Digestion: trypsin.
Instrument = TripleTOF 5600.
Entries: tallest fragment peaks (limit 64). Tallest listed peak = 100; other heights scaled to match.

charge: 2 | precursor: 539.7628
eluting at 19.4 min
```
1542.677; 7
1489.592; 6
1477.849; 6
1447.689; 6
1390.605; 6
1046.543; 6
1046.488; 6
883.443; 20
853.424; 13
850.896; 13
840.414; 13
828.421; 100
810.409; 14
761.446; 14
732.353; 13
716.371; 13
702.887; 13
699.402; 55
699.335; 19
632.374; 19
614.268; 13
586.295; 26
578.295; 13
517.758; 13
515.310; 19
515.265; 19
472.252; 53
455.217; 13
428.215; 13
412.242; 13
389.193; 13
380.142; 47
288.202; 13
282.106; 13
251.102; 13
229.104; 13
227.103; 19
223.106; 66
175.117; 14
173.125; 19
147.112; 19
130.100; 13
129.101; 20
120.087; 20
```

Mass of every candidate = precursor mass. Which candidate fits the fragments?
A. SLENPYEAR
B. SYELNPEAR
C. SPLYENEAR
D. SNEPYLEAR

B: SYELNPEAR. Matched b and y ions per candidate: 1 for A, 6 for B, 1 for C and 1 for D.

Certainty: confident, 99%
Interpreted peaks: 175.117 y(1)+, 472.252 y(4)+, 586.295 y(5)+, 828.421 y(7)+, 251.102 b(2)+, 380.142 b(3)+, 455.217 y(4)-NH3+, 810.409 y(7)-H2O+, 223.106 a(2)+, 227.103 int. PE